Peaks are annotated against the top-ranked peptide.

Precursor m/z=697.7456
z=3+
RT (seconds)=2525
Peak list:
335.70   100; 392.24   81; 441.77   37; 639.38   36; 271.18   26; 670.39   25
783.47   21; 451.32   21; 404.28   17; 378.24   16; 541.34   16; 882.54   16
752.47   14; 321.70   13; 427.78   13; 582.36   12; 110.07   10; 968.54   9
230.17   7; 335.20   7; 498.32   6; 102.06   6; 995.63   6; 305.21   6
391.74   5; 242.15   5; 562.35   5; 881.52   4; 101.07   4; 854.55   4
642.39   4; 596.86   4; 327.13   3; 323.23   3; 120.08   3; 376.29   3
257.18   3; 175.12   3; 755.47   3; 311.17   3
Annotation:
ion	m/z
y1	451.32
y2	582.36
y3	639.38
y4	752.47
y6	968.54
b1	404.28
b2	541.34
b2(2+)	271.18
b3	670.39
b3(2+)	335.70
b4	783.47
b4(2+)	392.24
b5	882.54
b5(2+)	441.77
b6	995.63
b6(2+)	498.32
b7(2+)	562.35
b8-H2O(2+)	596.86
a1	376.29
a3	642.39
a5	854.55
internal LQ	242.15
imm(Q)	101.07
imm(E)	102.06
imm(H)	110.07
cleaved tag	305.21
ID: [+304.2071]-VHELVLQSELGMK[+304.2071], confident
Elemental formula: C81[13C]14H161N19[15N]4O26S; Monoisotopic mass: 2090.2055 Da; Mass error: +4.5 ppm; Matched intensity: 85%; Bonds covered: 11 of 12

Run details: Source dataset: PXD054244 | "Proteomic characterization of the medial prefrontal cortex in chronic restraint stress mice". The material is from Mus musculus. Proteolysis: trypsin. The experiment used Orbitrap Fusion Lumos as its mass spectrometer.